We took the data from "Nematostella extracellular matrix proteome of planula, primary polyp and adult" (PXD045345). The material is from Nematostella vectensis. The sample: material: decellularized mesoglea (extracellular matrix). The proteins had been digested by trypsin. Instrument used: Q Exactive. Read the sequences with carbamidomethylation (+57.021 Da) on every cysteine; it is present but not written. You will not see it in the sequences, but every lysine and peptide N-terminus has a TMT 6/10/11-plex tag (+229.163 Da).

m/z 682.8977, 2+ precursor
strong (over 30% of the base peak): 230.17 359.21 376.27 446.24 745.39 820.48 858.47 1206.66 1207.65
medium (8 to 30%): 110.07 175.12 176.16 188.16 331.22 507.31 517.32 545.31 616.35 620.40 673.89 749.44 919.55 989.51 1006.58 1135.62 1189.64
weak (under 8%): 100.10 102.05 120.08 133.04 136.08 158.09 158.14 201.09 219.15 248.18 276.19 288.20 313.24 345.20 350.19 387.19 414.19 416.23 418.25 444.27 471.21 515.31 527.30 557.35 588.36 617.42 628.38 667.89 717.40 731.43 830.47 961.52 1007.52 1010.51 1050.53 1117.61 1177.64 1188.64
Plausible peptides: {"ESVAELMK": "high"}
Modified residues: only the fixed ones | Chemical formula: C54[13C]8H107N11[15N]2O18S | Monoisotopic mass: 1363.7787 Da | Precursor mass error: +1.6 ppm | Share of listed intensity explained: 65% | Bond coverage: 7 of 7 | Protein: Uncharacterized protein (NEMVEDRAFT_v1g177548, A7RGF6) | Measured neutral mass: 1363.781 Da | Residues the ladder does not order: none
Matched peaks:
102.05,imm(E)
201.09,int(AE)
230.17,tag ion
331.22,a1+
359.21,b1+
376.27,y1+
387.19,int(SVAE)
418.25,a2+
446.24,b2+
507.31,y2+
517.32,a3+
527.30,b3-H2O+
545.31,b3+
588.36,a4+
616.35,b4+
620.40,y3+
673.89,precursor-H2O++
717.40,a5+
731.43,y4-H2O+
745.39,b5+
749.44,y4+
820.48,y5+
830.47,a6+
858.47,b6+
919.55,y6+
961.52,a7+
989.51,b7+
1006.58,y7+